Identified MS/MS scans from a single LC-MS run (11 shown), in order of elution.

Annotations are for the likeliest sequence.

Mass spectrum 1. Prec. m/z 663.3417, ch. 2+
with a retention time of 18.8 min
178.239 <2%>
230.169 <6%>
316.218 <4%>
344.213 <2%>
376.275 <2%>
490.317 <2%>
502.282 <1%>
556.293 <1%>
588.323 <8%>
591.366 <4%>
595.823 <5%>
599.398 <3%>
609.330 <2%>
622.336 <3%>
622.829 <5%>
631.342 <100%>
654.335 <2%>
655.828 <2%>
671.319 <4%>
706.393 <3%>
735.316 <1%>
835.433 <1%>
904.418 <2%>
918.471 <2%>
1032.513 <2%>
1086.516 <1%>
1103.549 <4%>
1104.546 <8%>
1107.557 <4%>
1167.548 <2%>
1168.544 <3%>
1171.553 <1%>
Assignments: 230.17 (cleaved tag), 316.22 (a1), 344.21 (b1), 376.28 (y1), 490.32 (y2), 556.29 (b3-CH4SO), 591.37 (y3), 631.34 (prec-CH4SO²⁺), 654.34 (prec-H2O²⁺), 671.32 (b4-CH4SO), 706.39 (y4), 735.32 (b4), 835.43 (y5), 918.47 (y6-CH4SO)
Assignment: [TMT6plex]-NM[Oxidation]EDTNK[TMT6plex], 0.90
Modified residues: a TMT 6/10/11-plex tag on the N-terminus, oxidation on M2 and a TMT 6/10/11-plex tag on K7
Molecular formula: C48[13C]8H94N12[15N]2O20S
Bond coverage: 6 of 6
Protein: Sulfotransferase (LOC101091113, A0ABI7XJ22)
Position in protein: 17-23
Stretches of unproven order: none

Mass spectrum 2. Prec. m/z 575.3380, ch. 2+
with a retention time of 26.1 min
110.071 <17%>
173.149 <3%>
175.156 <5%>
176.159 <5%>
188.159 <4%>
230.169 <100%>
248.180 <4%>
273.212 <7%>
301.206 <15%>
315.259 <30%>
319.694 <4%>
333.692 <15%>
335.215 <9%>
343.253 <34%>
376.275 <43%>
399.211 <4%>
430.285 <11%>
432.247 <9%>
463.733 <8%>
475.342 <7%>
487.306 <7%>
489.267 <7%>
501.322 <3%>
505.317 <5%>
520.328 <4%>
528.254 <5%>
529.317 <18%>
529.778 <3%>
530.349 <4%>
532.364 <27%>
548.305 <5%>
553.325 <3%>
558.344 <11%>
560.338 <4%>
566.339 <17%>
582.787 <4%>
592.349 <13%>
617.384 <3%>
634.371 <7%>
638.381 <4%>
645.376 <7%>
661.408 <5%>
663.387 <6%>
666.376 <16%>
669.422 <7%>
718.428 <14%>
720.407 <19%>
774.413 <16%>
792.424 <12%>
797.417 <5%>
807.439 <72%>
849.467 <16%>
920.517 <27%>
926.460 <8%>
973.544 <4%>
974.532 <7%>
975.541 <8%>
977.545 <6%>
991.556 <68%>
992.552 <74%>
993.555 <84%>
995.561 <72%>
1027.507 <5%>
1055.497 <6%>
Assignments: 230.17 (cleaved tag), 273.21 (a1), 301.21 (b1), 376.28 (y1), 432.25 (b2), 489.27 (b3), 661.41 (y4), 718.43 (y5), 849.47 (y6)
Assignment: [TMT6plex]-AMGSPTK[TMT6plex], 0.90
Modified residues: a TMT 6/10/11-plex tag on the N-terminus and a TMT 6/10/11-plex tag on K7
Molecular formula: C44[13C]8H90N10[15N]2O14S
Bond coverage: 4 of 6
Protein: AFP-like domain-containing protein (NANS, A0ABI7WSV0)
Position in protein: 272-278
Stretches of unproven order: S4-T6
Another precursor seems to contribute: [TMT6plex]-ISGASEK[TMT6plex], charge 2, m/z 575.35; its peaks: 430.29 (b2), 487.31 (b3), 505.32 (y2), 558.34 (b4), 592.35 (y3), 645.38 (b5), 663.39 (y4), 720.41 (y5), 774.41 (b6), 807.44 (y6)

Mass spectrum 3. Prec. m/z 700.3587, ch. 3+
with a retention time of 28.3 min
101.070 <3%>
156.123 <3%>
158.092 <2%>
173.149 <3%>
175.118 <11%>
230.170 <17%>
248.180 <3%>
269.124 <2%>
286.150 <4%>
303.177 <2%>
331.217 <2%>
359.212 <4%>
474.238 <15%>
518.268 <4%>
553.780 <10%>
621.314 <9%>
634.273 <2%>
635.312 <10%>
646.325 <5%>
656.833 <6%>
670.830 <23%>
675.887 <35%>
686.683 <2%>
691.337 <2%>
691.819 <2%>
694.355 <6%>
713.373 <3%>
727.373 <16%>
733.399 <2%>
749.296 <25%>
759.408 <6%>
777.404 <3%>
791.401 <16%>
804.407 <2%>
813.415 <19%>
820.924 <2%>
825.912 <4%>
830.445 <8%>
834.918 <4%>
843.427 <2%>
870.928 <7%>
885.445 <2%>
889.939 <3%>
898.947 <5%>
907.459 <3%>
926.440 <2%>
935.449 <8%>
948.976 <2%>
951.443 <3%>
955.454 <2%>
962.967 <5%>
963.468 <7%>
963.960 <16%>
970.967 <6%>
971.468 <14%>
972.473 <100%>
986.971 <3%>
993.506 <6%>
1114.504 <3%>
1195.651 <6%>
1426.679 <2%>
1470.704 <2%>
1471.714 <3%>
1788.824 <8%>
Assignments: 101.07 (imm. Q), 158.09 (y1-NH3), 175.12 (y1), 230.17 (cleaved tag), 286.15 (y2-NH3), 303.18 (y2), 331.22 (a1), 359.21 (b1), 474.24 (b2), 518.27 (y4), 553.78 (b5²⁺), 634.27 (b3), 635.31 (b6²⁺), 646.33 (y5), 670.83 (b7²⁺), 675.89 (y9²⁺), 694.36 (prec-H2O³⁺), 727.37 (b8²⁺), 733.40 (y10²⁺), 749.30 (b4), 759.41 (y6), 791.40 (b9²⁺), 804.41 (y11-H2O²⁺), 813.42 (y11²⁺), 825.91 (b10-H2O²⁺), 830.45 (y7), 834.92 (b10²⁺), 870.93 (y12²⁺), 889.94 (b11-H2O²⁺), 898.95 (b11²⁺), 962.97 (b12²⁺), 963.47 (b12²⁺ M+1), 993.51 (y8)
Assignment: [TMT6plex]-EDC[Carbamidomethyl]DK[TMT6plex]YALQSQQR, 0.99
Modified residues: a TMT 6/10/11-plex tag on the N-terminus, carbamidomethylation on C3 and a TMT 6/10/11-plex tag on K5
Molecular formula: C82[13C]8H145N23[15N]2O30S
Bond coverage: 12 of 12
Protein: Acetyl-CoA acyltransferase 2 (ACAA2, A0ABI7Y556)
Position in protein: 177-189
Stretches of unproven order: none

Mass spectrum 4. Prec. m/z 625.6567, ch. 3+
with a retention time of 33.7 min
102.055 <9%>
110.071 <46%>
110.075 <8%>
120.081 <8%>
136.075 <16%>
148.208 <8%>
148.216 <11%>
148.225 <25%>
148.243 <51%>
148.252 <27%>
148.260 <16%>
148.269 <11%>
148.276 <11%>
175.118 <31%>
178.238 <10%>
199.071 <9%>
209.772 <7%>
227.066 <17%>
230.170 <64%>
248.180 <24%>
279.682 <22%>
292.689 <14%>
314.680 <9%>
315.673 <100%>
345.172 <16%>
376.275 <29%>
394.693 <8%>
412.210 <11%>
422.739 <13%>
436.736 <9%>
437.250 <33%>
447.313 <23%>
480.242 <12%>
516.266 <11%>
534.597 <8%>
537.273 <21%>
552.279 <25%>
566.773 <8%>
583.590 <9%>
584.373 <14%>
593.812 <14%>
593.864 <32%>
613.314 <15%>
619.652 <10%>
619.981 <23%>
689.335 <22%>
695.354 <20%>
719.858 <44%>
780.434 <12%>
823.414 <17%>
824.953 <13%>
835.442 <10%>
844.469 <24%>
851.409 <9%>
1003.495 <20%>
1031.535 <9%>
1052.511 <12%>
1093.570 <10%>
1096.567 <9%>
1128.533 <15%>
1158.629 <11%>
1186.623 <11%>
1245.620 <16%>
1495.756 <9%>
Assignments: 102.06 (imm. E), 110.07 (imm. H), 136.08 (imm. Y), 175.12 (y1), 230.17 (cleaved tag), 315.67 (b3²⁺), 345.17 (y5²⁺), 436.74 (b5²⁺), 437.25 (y3), 537.27 (b8²⁺), 552.28 (y4), 566.77 (y10²⁺), 593.81 (b9²⁺), 613.31 (b3-NH3), 619.65 (prec-H2O³⁺), 619.98 (prec-NH3³⁺), 689.34 (y5), 719.86 (b11²⁺), 1003.50 (y9), 1158.63 (a9), 1186.62 (b9), 1245.62 (y11)
Assignment: [TMT6plex]-REDLEGGSLHDYVR, 0.99
Modified residues: a TMT 6/10/11-plex tag on the N-terminus
Molecular formula: C77[13C]4H128N23[15N]O27
Bond coverage: 8 of 13
Protein: AIG1-type G domain-containing protein (LOC101094088, A0ABI8AA77)
Position in protein: 216-229
Stretches of unproven order: R1-D3, G6-S8, Y12-V13

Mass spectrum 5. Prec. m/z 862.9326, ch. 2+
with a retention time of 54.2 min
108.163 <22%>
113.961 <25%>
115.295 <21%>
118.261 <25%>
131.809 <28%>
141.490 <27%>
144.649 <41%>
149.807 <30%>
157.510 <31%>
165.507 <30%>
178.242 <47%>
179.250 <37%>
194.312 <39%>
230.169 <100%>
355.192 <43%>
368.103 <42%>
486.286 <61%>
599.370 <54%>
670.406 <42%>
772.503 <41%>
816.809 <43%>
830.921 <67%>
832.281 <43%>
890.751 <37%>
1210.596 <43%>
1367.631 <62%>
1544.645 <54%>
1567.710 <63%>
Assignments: 230.17 (cleaved tag), 486.29 (b2), 599.37 (b3), 670.41 (b4), 1367.63 (y11)
Assignment: [TMT6plex]-QQIANELNYSC[Carbamidomethyl]R, 0.90
Modified residues: a TMT 6/10/11-plex tag on the N-terminus and carbamidomethylation on C11
Molecular formula: C69[13C]4H118N21[15N]O24S
Bond coverage: 4 of 11
Protein: WASH complex subunit 5 (WASHC5, A0ABI7YX44)
Position in protein: 958-969
Stretches of unproven order: N5-R12

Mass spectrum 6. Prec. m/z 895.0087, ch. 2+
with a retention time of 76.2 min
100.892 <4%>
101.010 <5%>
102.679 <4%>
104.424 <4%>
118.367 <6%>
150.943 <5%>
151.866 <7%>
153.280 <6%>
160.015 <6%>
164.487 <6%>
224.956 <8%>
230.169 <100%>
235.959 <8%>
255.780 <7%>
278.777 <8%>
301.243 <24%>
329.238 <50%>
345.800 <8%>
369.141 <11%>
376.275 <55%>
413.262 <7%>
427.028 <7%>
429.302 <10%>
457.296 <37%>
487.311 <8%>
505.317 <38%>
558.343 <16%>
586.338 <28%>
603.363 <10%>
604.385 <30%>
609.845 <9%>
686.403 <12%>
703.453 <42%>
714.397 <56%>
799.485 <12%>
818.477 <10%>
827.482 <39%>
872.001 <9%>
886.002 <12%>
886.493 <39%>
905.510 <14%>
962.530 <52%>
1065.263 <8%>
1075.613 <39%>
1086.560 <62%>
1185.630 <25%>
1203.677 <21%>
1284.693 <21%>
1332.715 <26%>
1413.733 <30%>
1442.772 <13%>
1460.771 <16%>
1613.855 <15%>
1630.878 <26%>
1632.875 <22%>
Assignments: 230.17 (cleaved tag), 301.24 (a1), 329.24 (b1), 376.28 (y1), 429.30 (a2), 457.30 (b2), 487.31 (y2-H2O), 505.32 (y2), 558.34 (a3), 586.34 (b3), 604.39 (y3), 686.40 (a4), 703.45 (y4), 714.40 (b4), 799.49 (a5), 818.48 (y5), 827.48 (b5), 886.00 (prec-H2O²⁺), 886.49 (prec-NH3²⁺), 905.51 (y6), 962.53 (y7), 1075.61 (y8), 1086.56 (b8), 1185.63 (b9), 1203.68 (y9), 1284.69 (b10), 1332.72 (y10), 1413.73 (b11), 1442.77 (y11-H2O), 1460.77 (y11)
Assignment: [TMT6plex]-VQEQLGSDVVEK[TMT6plex], 0.99
Modified residues: a TMT 6/10/11-plex tag on the N-terminus and a TMT 6/10/11-plex tag on K12
Molecular formula: C72[13C]8H135N17[15N]2O26
Bond coverage: 11 of 11
Protein: Phosphomannomutase (PMM2, A0ABI7WPV6)
Position in protein: 52-63
Stretches of unproven order: none

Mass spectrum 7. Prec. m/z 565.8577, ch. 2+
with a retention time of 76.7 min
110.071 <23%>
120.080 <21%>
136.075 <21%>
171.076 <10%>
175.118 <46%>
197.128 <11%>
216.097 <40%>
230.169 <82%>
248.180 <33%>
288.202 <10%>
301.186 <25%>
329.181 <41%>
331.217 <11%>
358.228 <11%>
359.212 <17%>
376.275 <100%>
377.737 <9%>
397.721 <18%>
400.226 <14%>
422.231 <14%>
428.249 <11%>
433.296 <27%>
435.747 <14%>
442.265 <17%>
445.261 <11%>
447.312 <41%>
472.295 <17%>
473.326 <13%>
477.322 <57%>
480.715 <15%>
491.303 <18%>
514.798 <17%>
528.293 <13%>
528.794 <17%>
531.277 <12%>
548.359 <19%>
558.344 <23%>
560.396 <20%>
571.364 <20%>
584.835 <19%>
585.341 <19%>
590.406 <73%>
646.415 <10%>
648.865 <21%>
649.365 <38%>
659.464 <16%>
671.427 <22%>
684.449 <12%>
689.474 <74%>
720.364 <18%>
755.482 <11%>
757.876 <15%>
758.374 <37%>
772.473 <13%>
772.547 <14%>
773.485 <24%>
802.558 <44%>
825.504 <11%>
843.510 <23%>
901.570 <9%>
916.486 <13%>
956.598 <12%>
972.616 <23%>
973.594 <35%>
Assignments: 175.12 (y1), 230.17 (cleaved tag), 288.20 (y2), 358.23 (b1), 445.26 (b2), 558.34 (b3), 671.43 (b4), 755.48 (y7-H2O), 772.47 (b5), 773.49 (y7), 825.50 (b6-H2O), 843.51 (b6), 956.60 (b7)
Assignment: [TMT6plex]-QSLLTAIR, 0.90
Modified residues: a TMT 6/10/11-plex tag on the N-terminus
Molecular formula: C47[13C]4H92N13[15N]O14
Bond coverage: 7 of 7
Protein: Cordon-bleu ubiquitin-like domain-containing protein (COBLL1, A0ABI7ZK83)
Position in protein: 1213-1220
Stretches of unproven order: none

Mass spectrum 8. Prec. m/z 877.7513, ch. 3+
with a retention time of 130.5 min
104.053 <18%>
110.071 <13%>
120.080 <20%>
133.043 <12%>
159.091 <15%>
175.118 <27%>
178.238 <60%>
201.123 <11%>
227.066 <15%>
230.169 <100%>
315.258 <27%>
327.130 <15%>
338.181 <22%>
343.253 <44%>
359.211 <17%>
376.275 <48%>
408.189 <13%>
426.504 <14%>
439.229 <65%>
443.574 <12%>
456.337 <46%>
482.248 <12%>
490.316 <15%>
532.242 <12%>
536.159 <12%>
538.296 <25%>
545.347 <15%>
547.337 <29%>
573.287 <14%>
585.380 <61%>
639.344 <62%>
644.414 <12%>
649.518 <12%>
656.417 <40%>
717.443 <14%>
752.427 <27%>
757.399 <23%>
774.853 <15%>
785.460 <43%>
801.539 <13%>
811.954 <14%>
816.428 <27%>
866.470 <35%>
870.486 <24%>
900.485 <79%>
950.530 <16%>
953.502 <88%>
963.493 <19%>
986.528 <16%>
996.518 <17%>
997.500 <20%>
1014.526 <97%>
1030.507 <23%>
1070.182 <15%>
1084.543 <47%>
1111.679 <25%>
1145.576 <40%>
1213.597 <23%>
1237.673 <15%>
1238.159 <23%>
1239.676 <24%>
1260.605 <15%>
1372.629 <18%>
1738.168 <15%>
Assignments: 104.05 (imm. M), 133.04 (imm. C(cam)), 175.12 (y1), 201.12 (int. TV), 230.17 (cleaved tag), 315.26 (a1), 338.18 (y2), 343.25 (b1), 439.23 (y3), 456.34 (b2), 538.30 (y4), 585.38 (b3), 639.34 (y5), 656.42 (b4), 752.43 (y6), 785.46 (b5), 866.47 (y7), 900.49 (b6), 953.50 (y8), 986.53 (a7), 996.52 (b7-H2O), 997.50 (b7-NH3), 1014.53 (b7), 1084.54 (y9), 1145.58 (b8), 1372.63 (y11)
Assignment: [TMT6plex]-LIEAEDNMNC[Carbamidomethyl]QMSNITVTYR, 0.99
Modified residues: a TMT 6/10/11-plex tag on the N-terminus and carbamidomethylation on C10
Molecular formula: C106[13C]4H180N29[15N]O38S3
Bond coverage: 18 of 19
Protein: Small nuclear ribonucleoprotein Sm D3 (SNRPD3, A0ABI7Z3C8)
Position in protein: 32-51
Stretches of unproven order: C10-Q11

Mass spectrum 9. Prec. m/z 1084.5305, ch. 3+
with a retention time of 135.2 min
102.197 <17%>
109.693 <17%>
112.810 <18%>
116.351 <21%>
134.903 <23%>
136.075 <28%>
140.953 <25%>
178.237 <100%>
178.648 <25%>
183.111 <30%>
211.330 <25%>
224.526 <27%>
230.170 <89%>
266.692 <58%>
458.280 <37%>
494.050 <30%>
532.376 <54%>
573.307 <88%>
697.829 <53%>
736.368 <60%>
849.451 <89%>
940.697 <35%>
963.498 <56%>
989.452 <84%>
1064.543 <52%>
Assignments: 136.08 (imm. Y), 230.17 (cleaved tag), 266.69 (y2²⁺), 458.28 (b2), 532.38 (y2), 573.31 (b3), 697.83 (y10²⁺), 736.37 (b4), 849.45 (b5), 963.50 (b6), 989.45 (y15²⁺), 1064.54 (b7)
Assignment: [TMT6plex]-LDDYLNTPLPEEIDANTC[Carbamidomethyl]GDEDK[TMT6plex]R, 0.90
Modified residues: a TMT 6/10/11-plex tag on the N-terminus, carbamidomethylation on C18 and a TMT 6/10/11-plex tag on K23
Molecular formula: C132[13C]8H221N33[15N]2O51S
Bond coverage: 9 of 23
Protein: Chloride intracellular channel protein (CLIC5, A0ABI7Z8C3)
Position in protein: 334-357
Stretches of unproven order: L1-D2, P8-L9, P10-D14, A15-D22, K23-R24

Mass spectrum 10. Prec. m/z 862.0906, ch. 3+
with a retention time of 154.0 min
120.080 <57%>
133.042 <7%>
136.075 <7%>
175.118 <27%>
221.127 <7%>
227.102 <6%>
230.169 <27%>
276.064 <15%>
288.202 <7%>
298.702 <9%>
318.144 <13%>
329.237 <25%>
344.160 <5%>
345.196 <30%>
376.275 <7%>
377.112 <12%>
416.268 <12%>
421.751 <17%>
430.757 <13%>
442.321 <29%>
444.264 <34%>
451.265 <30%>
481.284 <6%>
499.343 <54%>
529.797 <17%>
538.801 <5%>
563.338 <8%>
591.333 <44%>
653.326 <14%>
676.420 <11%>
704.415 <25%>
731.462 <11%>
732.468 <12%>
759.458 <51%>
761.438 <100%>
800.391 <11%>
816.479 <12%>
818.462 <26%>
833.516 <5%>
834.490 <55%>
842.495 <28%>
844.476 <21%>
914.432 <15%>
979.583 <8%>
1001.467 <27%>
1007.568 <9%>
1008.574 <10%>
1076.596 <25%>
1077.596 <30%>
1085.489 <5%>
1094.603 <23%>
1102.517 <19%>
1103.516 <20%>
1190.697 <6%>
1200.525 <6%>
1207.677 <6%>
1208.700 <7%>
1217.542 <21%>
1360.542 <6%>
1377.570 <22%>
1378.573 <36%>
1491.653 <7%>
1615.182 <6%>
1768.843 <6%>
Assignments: 120.08 (imm. F), 133.04 (imm. C(cam)), 136.08 (imm. Y), 175.12 (y1), 230.17 (cleaved tag), 276.06 (int. C[Carbamidomethyl]D), 288.20 (y2), 318.14 (int. GPY), 329.24 (b1), 377.11 (int. C[Carbamidomethyl]DT), 442.32 (b2), 451.27 (y3), 499.34 (b3), 653.33 (y5), 731.46 (a5), 759.46 (b5), 800.39 (y6), 842.50 (b6-H2O), 914.43 (y7), 979.58 (a7), 1001.47 (y8), 1007.57 (b7), 1008.57 (b7 M+1), 1076.60 (b8-H2O), 1077.60 (b8-H2O M+1), 1085.49 (y9-NH3), 1094.60 (b8), 1102.52 (y9), 1103.52 (y9 M+1), 1217.54 (y10), 1360.54 (y11-NH3), 1377.57 (y11), 1378.57 (y11 M+1)
Assignment: [TMT6plex]-VLGPYTFSIC[Carbamidomethyl]DTSNFSDYIR, 0.99
Modified residues: a TMT 6/10/11-plex tag on the N-terminus and carbamidomethylation on C10
Molecular formula: C114[13C]4H175N26[15N]O36S
Bond coverage: 16 of 19
Protein: Ubiquitin-like modifier-activating enzyme 1 (UBA1, A0ABI7WAR7)
Position in protein: 283-302
Stretches of unproven order: P4-Y5, T6-F7, S16-D17

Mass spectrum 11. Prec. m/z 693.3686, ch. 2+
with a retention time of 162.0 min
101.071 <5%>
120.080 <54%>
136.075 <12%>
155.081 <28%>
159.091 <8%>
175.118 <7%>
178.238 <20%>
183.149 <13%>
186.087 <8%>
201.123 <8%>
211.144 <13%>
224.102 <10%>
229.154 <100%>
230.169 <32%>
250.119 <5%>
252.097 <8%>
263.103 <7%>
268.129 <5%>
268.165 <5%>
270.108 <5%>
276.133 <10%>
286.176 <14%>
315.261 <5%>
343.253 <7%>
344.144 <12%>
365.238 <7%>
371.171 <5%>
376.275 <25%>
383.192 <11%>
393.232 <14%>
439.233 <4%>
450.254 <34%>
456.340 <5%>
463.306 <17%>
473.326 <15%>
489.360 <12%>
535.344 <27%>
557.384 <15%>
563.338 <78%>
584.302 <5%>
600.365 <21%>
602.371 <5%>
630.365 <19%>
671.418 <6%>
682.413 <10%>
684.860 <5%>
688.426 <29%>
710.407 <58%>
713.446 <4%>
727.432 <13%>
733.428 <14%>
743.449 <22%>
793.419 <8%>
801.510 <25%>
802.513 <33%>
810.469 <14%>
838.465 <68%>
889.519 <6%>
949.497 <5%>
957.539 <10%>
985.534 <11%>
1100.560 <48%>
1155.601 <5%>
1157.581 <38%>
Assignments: 101.07 (imm. Q), 120.08 (imm. F), 136.08 (imm. Y), 155.08 (int. GP), 211.14 (y2-H2O), 229.15 (y2), 230.17 (cleaved tag), 263.10 (int. FD), 268.17 (y3-H2O), 270.11 (int. DGP), 276.13 (int. FQ), 286.18 (y3), 365.24 (a1), 383.19 (y4-H2O), 393.23 (b1), 450.25 (b2), 535.34 (a3), 563.34 (b3), 682.41 (a4), 684.86 (prec-NH3²⁺), 710.41 (b4), 810.47 (a5), 838.47 (b5), 957.54 (a6), 985.53 (b6), 1100.56 (b7), 1157.58 (b8)
Assignment: [TMT6plex]-YGIFQFDGPL, 0.99
Modified residues: a TMT 6/10/11-plex tag on the N-terminus
Molecular formula: C65[13C]4H97N12[15N]O17
Bond coverage: 8 of 9
Protein: Sugar phosphate phosphatase (ARMT1, A0ABI7Y3S6)
Position in protein: 433-442
Stretches of unproven order: P9-L10

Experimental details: This one is from Felis catus. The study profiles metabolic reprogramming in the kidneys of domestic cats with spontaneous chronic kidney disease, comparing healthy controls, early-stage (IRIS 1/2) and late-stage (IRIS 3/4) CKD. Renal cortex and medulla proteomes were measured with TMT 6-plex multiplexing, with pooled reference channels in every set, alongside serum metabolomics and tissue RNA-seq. Sample details: material: kidney cortex. Enzyme used for proteolysis: trypsin. Acquired on Orbitrap Fusion Lumos.